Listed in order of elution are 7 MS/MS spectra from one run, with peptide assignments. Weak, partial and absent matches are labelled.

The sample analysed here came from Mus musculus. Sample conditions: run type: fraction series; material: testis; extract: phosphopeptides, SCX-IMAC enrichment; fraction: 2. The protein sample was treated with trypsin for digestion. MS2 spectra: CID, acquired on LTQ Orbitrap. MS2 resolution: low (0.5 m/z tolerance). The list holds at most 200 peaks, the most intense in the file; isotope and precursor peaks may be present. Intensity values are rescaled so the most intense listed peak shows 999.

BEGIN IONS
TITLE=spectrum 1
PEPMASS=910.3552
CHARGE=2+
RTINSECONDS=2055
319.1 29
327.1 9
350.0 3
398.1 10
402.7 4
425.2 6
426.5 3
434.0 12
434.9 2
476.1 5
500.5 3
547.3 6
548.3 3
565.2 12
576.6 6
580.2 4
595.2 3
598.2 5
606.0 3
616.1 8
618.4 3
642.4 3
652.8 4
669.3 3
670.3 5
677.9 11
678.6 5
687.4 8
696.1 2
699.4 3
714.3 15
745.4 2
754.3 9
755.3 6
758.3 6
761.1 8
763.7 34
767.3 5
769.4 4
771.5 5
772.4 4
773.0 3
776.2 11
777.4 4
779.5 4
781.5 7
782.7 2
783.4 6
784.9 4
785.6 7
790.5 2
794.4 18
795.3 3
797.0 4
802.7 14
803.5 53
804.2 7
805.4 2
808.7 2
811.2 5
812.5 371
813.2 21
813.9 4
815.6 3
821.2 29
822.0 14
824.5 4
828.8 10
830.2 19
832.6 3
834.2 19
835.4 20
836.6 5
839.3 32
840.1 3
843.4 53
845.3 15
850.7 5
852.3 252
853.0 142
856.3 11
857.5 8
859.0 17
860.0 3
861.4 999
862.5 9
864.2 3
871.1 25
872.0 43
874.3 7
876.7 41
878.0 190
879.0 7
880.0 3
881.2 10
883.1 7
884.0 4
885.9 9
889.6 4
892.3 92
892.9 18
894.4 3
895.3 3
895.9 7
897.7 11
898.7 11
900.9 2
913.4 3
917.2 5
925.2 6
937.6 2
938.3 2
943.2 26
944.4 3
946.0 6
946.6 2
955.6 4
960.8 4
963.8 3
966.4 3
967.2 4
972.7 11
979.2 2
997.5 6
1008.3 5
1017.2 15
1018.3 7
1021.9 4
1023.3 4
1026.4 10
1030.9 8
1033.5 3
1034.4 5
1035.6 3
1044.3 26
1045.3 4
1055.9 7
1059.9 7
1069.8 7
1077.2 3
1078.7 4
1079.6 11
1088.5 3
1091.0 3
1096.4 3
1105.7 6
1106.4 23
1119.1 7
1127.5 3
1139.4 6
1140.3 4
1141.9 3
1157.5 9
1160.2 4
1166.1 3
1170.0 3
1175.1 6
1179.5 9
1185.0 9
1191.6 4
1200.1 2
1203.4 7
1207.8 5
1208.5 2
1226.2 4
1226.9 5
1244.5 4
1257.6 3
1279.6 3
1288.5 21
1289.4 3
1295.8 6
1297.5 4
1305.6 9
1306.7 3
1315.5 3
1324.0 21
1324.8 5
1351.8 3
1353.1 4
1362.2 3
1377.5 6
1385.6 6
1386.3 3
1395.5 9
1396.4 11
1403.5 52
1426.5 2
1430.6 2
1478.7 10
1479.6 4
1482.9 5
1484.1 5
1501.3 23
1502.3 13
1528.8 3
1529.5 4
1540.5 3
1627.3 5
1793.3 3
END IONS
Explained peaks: 319.1 is y3; 839.3 is y8-NH3; 861.4 is precursor-H3PO4 2+; 943.2 is y9; 1044.3 is y10; 1045.3 is y10 13C; 1106.4 is b10; 1288.5 is b12-H3PO4; 1289.4 is b12-H3PO4 13C; 1403.5 is b13-H3PO4; 1501.3 is b13; 1502.3 is b13 13C
Best match: S[+79.9663]RTAS[+79.9663]LTSAAS[+79.9663]IDGSR
Conf.: 0.40
Alternatives: SRT[+79.9663]AS[+79.9663]LTSAAS[+79.9663]IDGSR (confidence 0.20); S[+79.9663]RT[+79.9663]ASLTSAAS[+79.9663]IDGSR (confidence 0.20)
The site of the modification is ambiguous.
Organism: Mus musculus

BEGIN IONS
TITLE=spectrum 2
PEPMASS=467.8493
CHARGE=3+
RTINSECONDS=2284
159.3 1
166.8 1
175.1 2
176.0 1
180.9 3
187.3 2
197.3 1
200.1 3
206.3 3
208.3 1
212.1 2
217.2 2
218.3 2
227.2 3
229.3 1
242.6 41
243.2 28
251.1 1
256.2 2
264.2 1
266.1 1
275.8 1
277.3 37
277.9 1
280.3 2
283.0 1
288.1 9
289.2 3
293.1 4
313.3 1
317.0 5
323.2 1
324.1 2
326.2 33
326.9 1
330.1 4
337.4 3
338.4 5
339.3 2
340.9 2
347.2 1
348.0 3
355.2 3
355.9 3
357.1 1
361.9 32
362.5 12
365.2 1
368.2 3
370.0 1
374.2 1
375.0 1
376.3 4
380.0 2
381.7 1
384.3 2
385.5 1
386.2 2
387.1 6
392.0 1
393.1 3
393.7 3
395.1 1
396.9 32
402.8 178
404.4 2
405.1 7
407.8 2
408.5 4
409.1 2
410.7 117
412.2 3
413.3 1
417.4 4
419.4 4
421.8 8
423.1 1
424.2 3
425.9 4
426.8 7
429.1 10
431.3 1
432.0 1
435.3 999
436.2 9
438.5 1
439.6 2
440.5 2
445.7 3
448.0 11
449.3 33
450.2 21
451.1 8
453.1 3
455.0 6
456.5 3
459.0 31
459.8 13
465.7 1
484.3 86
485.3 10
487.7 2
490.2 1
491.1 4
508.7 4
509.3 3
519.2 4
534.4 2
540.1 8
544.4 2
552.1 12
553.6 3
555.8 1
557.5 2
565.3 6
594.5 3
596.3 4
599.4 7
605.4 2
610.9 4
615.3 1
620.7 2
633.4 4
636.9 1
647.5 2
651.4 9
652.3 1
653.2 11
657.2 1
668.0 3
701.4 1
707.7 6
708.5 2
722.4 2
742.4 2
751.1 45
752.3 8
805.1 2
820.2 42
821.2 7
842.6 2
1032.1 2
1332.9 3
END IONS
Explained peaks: 242.6 is y4 2+; 277.3 is y5-H3PO4 2+; 326.2 is y5 2+; 410.7 is b6-H3PO4 2+; 435.3 is precursor-H3PO4 3+; 459.0 is b7-H3PO4 2+; 484.3 is y4; 485.3 is y4 13C; 751.1 is b5; 752.3 is b5 13C; 820.2 is b6-H3PO4; 821.2 is b6-H3PO4 13C
Best match: S[+79.9663]RS[+79.9663]PYS[+79.9663]PVLR
Conf.: 0.90
Modifications: phosphorylation on S1, phosphorylation on S3 and phosphorylation on S6
Calculated monoisotopic mass: 1400.5292 Da
Organism: Mus musculus

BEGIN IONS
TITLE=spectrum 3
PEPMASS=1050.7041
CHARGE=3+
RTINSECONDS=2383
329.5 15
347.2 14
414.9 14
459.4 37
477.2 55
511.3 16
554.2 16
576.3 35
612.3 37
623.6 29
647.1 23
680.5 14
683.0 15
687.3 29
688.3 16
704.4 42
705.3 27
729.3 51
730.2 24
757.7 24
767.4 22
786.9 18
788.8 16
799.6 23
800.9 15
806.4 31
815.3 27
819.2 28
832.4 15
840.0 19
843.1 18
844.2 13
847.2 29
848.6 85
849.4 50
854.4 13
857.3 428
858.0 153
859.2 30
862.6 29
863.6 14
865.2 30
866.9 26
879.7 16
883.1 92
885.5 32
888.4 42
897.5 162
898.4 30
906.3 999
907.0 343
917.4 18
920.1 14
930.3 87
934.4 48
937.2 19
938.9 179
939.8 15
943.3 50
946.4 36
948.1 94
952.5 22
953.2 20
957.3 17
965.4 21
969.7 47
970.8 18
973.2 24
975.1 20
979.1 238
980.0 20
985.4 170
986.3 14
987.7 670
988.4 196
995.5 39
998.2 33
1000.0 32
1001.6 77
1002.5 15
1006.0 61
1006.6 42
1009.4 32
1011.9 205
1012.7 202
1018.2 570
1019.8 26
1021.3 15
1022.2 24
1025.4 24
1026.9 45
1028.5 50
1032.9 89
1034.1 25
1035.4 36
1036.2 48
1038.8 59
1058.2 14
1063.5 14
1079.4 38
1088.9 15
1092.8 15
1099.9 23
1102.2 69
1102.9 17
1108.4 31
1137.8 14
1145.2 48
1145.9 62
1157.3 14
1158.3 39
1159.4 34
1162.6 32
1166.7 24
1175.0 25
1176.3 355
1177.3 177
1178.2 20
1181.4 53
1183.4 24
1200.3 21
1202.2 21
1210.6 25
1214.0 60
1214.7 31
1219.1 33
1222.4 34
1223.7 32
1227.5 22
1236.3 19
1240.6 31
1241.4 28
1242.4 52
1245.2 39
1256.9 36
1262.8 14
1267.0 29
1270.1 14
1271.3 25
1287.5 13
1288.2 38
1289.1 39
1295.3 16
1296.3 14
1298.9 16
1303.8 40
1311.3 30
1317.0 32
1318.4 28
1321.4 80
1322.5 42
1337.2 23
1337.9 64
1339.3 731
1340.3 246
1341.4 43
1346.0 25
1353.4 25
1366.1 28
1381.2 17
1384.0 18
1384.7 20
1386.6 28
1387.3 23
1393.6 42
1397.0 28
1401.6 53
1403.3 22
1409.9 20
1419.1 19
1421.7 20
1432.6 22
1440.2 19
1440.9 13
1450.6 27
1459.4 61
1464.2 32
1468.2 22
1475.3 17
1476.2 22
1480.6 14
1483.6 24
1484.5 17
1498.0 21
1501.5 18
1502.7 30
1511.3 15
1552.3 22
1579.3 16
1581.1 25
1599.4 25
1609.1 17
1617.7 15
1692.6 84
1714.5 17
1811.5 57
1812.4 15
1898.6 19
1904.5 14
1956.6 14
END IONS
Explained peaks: 576.3 is y5; 819.2 is y7; 848.6 is y14-H2O 2+; 858.0 is y14 2+; 897.5 is y15-H2O 2+ or y15-NH3 2+; 906.3 is y15 2+; 930.3 is y8-H2O or b8-H2O; 938.9 is y16-H3PO4 2+; 948.1 is b8 or y8; 979.1 is y16-NH3 2+ or y16-H2O 2+; 987.7 is y16 2+; 1009.4 is b17-H3PO4 2+; 1018.2 is precursor-H3PO4 3+; 1145.2 is y19 2+; 1176.3 is b10; 1177.3 is b10 13C; 1202.2 is y10; 1321.4 is b11-H2O; 1322.5 is b11-H2O 13C; 1339.3 is b11; 1340.3 is b11 13C; 1409.9 is b24-H3PO4 2+; 1599.4 is y13; 1811.5 is y15; 1812.4 is y15 13C
Best match: RESTGSY[+79.9663]SDLYPDS[+79.9663]DDS[+79.9663]SEDQVENSK
Conf.: 0.60
Alternatives: RESTGSY[+79.9663]SDLYPDS[+79.9663]DDSS[+79.9663]EDQVENSK (confidence 0.05); RESTGSYS[+79.9663]DLYPDS[+79.9663]DDS[+79.9663]SEDQVENSK (confidence 0.05); RESTGSY[+79.9663]SDLYPDSDDS[+79.9663]S[+79.9663]EDQVENSK (confidence 0.05)
The site of the modification is ambiguous.

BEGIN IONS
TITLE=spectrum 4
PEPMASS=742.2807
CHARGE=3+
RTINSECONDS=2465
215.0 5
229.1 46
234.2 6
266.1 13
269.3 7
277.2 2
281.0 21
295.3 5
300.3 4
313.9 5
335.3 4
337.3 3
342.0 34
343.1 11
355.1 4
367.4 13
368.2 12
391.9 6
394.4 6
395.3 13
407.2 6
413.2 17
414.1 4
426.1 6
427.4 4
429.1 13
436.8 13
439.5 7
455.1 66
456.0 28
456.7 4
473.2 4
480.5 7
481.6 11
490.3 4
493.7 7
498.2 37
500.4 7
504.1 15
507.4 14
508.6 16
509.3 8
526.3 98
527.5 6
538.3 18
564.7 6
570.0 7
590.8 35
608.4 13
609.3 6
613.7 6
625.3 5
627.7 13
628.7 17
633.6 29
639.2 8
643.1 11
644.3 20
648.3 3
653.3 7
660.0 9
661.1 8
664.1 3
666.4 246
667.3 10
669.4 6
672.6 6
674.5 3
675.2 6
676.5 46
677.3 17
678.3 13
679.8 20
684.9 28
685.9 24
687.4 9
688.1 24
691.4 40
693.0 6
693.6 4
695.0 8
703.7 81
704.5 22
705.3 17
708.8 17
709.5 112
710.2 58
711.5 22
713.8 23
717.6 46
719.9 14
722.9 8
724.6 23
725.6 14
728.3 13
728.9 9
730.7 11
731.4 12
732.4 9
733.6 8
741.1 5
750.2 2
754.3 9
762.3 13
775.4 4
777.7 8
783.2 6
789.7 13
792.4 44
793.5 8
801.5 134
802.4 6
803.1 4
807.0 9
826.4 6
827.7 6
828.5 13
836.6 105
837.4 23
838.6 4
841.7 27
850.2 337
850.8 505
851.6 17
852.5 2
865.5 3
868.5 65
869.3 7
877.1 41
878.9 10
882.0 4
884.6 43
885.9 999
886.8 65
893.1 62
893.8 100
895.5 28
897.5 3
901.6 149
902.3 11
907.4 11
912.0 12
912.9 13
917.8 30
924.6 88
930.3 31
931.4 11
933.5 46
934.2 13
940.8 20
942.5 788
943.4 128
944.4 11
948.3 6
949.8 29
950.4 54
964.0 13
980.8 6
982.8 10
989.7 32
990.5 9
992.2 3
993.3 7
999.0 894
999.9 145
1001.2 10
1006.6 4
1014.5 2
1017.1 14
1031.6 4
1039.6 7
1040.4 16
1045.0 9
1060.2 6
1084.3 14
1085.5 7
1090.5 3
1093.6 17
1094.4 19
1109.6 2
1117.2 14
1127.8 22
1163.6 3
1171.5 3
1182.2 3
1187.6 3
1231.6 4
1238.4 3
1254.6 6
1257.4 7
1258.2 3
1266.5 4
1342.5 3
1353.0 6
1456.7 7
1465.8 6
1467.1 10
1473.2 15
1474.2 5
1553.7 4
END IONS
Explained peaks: 229.1 is b2; 342.0 is b3; 455.1 is b4; 456.0 is b4 13C; 526.3 is b5; 666.4 is y17 3+; 688.1 is y12-H3PO4 2+; 709.5 is precursor-H3PO4 3+; 801.5 is y14-H3PO4 2+ or y13 2+; 836.6 is y15-H3PO4 2+; 850.2 is y14 2+; 885.9 is y15 2+; 942.5 is y16 2+; 949.8 is y17-H3PO4 2+; 999.0 is y17 2+
Best match: DIILAPESC[+57.0215]EGS[+79.9663]PSS[+79.9663]AHS[+79.9663]K
Conf.: 0.40
Alternatives: DIILAPESC[+57.0215]EGS[+79.9663]PS[+79.9663]SAHS[+79.9663]K (confidence 0.20); DIILAPES[+79.9663]C[+57.0215]EGSPSS[+79.9663]AHS[+79.9663]K (confidence 0.15); DIILAPES[+79.9663]C[+57.0215]EGSPS[+79.9663]SAHS[+79.9663]K (confidence 0.05)
The site of the modification is ambiguous.

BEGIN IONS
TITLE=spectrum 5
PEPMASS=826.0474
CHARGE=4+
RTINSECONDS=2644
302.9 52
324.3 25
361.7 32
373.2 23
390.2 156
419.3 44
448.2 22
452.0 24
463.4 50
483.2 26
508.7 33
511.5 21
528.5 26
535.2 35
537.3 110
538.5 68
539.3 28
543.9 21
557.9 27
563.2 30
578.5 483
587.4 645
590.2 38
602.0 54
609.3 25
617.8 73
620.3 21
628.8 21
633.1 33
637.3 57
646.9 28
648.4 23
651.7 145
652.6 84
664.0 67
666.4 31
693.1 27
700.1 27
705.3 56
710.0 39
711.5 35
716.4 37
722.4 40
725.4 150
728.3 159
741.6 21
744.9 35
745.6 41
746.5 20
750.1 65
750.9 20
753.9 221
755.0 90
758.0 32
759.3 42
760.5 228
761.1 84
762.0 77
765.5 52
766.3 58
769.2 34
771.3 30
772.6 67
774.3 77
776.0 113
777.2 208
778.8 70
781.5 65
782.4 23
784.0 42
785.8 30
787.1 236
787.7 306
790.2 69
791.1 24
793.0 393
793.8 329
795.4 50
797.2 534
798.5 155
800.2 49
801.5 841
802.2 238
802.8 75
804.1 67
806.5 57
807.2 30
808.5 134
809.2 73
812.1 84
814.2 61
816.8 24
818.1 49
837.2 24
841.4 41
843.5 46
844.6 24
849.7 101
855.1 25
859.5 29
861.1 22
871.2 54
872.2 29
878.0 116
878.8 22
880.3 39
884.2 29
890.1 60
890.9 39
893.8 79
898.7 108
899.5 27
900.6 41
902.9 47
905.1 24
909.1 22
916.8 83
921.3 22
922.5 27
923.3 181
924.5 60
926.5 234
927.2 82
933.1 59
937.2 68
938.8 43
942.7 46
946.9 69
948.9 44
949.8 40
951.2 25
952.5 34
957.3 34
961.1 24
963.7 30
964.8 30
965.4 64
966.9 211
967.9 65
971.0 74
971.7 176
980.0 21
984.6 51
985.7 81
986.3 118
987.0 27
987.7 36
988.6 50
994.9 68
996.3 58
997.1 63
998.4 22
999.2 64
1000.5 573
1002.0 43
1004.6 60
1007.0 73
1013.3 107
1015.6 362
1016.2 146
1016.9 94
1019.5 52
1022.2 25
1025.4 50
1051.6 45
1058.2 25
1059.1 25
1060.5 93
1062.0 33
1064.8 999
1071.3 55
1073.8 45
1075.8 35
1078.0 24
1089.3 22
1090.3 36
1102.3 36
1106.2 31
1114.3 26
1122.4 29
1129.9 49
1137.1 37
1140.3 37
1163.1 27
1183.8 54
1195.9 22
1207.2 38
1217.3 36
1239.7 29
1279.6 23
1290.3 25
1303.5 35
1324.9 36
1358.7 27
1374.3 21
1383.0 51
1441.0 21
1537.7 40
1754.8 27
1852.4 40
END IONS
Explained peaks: 390.2 is y4; 535.2 is b5; 537.3 is y5; 587.4 is y12 2+; 651.7 is y13 2+; 722.4 is y7; 725.4 is y14 2+; 753.9 is y15 2+; 793.0 is b7; 801.5 is precursor-H3PO4 4+; 849.7 is b15-H3PO4 2+; 878.0 is b16-H3PO4 2+; 922.5 is b8; 927.2 is b16 2+; 985.7 is y18 2+; 1000.5 is b17 2+; 1015.6 is b18-H3PO4 2+; 1064.8 is b18 2+; 1852.4 is b16
Best match: NYAGEEEEEGS[+79.9663]GS[+79.9663]S[+79.9663]EGFEPPAADGQFSGAR
Conf.: 0.70

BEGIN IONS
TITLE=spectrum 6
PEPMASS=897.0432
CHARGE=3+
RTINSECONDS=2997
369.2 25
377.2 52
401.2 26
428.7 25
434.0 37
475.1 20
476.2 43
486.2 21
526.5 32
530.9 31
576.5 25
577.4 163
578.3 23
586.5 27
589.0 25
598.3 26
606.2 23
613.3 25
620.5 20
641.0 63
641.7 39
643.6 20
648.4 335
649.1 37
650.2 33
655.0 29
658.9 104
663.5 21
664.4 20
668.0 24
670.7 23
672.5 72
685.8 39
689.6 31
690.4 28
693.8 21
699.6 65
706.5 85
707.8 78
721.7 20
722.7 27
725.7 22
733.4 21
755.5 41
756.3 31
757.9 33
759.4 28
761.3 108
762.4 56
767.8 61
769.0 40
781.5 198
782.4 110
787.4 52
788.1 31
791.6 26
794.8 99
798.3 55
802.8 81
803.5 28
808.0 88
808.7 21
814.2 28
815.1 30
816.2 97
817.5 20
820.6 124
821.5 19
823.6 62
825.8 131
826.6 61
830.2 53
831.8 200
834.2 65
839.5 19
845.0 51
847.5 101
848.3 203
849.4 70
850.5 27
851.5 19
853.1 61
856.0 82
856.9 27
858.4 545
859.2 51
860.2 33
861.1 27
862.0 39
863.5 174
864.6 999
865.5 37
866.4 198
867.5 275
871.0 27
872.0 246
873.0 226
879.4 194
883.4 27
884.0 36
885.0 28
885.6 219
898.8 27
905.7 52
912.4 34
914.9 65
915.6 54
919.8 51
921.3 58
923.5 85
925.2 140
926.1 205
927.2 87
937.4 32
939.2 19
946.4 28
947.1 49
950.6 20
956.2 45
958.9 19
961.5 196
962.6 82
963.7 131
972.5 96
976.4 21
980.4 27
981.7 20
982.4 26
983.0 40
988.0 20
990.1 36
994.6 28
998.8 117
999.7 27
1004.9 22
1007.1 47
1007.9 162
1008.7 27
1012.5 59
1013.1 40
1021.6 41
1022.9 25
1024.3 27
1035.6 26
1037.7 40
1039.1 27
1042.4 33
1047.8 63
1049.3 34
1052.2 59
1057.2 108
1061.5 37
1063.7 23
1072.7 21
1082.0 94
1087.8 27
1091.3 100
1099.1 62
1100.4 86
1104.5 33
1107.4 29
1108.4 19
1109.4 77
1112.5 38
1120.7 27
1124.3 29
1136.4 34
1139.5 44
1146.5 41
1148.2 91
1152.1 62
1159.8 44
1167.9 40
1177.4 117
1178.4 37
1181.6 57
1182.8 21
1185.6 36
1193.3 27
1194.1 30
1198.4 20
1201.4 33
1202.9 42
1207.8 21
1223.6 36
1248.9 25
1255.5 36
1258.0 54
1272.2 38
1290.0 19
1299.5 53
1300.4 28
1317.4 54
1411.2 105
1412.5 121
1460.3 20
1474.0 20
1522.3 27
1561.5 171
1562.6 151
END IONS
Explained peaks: 377.2 is y3; 577.4 is y5; 578.3 is y5 13C; 648.4 is y6; 761.3 is y7; 762.4 is y7 13C; 848.3 is y8; 849.4 is y8 13C; 856.0 is b16-H2O 2+; 864.6 is precursor-H3PO4 3+; 961.5 is y9; 962.6 is y9 13C; 972.5 is b19-H3PO4 2+; 1007.9 is b20-H3PO4 2+; 1057.2 is b20 2+; 1082.0 is y20 2+; 1091.3 is b21-H2O 2+; 1100.4 is b21 2+; 1148.2 is b22-H2O 2+; 1177.4 is y11; 1178.4 is y11 13C
Best match: SSKGS[+79.9663]PTGS[+79.9663]S[+79.9663]PNNASELSLASLTEK
Conf.: 0.60
Alternatives: SS[+79.9663]KGSPTGS[+79.9663]S[+79.9663]PNNASELSLASLTEK (confidence 0.05); SSKGS[+79.9663]PT[+79.9663]GSS[+79.9663]PNNASELSLASLTEK (confidence 0.05); S[+79.9663]SKGSPTGS[+79.9663]S[+79.9663]PNNASELSLASLTEK (confidence 0.05)
The site of the modification is ambiguous.

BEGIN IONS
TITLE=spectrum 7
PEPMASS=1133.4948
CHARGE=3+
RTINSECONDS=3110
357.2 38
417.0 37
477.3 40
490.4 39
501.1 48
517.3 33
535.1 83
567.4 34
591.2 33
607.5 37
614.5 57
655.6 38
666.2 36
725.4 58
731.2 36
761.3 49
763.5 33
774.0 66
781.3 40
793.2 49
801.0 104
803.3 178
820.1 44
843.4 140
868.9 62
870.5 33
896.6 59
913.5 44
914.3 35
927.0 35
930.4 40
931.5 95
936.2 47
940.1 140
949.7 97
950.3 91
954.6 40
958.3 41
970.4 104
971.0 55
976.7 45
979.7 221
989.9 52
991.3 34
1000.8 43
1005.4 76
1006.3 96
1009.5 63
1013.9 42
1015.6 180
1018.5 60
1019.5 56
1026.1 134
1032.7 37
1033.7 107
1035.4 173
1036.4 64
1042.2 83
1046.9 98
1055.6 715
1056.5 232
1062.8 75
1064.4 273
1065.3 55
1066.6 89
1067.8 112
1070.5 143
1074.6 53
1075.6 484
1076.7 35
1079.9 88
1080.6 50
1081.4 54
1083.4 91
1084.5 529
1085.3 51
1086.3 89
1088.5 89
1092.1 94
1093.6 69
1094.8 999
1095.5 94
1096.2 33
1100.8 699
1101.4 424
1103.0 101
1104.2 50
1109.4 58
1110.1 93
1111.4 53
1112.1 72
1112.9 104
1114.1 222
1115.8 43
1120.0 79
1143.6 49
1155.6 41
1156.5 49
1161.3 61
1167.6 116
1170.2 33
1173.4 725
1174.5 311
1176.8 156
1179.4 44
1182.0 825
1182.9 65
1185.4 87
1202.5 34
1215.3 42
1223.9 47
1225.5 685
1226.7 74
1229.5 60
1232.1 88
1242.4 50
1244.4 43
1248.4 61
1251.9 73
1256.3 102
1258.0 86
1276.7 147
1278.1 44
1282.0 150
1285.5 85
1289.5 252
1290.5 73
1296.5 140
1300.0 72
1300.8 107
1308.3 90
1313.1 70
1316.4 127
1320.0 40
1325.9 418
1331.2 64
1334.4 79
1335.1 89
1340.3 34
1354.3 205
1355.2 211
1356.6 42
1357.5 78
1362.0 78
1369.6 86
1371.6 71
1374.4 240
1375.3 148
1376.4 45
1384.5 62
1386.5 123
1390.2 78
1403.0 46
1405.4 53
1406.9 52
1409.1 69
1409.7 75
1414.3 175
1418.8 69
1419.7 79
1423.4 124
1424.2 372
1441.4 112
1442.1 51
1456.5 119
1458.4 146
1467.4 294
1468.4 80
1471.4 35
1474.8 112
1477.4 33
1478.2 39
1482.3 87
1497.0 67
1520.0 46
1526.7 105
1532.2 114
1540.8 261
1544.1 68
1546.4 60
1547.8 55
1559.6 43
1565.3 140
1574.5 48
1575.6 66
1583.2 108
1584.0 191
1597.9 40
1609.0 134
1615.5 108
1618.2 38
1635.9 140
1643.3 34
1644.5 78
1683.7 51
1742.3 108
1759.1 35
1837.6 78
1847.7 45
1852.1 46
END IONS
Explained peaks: 517.3 is y5; 781.3 is y7; 843.4 is y15 2+; 930.4 is b17-H3PO4 2+; 970.4 is b17-H2O 2+; 1055.6 is y18 2+; 1064.4 is b19-H3PO4 2+; 1075.6 is y11-H3PO4; 1076.7 is y11-H3PO4 13C; 1084.5 is y19-H3PO4 2+; 1100.8 is precursor-H3PO4 3+; 1112.9 is b20-H3PO4 2+; 1161.3 is b21-H3PO4 2+; 1173.4 is y11; 1174.5 is y11 13C; 1182.0 is y20 2+; 1225.5 is y21 2+; 1276.7 is y23-H3PO4 2+; 1282.0 is y22 2+; 1289.5 is b12; 1290.5 is b12 13C; 1325.9 is y23 2+; 1354.3 is y12; 1355.2 is y12 13C; 1369.6 is b13-NH3; 1386.5 is b13; 1423.4 is y25 2+ or y13-H2O; 1441.4 is y13 or b25 2+; 1467.4 is y26 2+; 1526.7 is b27 2+; 1540.8 is y27 2+; 1583.2 is b28 2+; 1615.5 is b15-H3PO4
Best match: SAC[+57.0215]FSPVSLSPRPC[+57.0215]S[+79.9663]PFST[+79.9663]PPPTS[+79.9663]PVALSK
Conf.: 0.45
Alternatives: SAC[+57.0215]FSPVSLSPRPC[+57.0215]S[+79.9663]PFS[+79.9663]TPPPTS[+79.9663]PVALSK (confidence 0.25); SAC[+57.0215]FSPVSLS[+79.9663]PRPC[+57.0215]S[+79.9663]PFSTPPPTS[+79.9663]PVALSK (confidence 0.05); SAC[+57.0215]FSPVSLSPRPC[+57.0215]S[+79.9663]PFST[+79.9663]PPPT[+79.9663]SPVALSK (confidence 0.05)
The site of the modification is ambiguous.
Organism: Mus musculus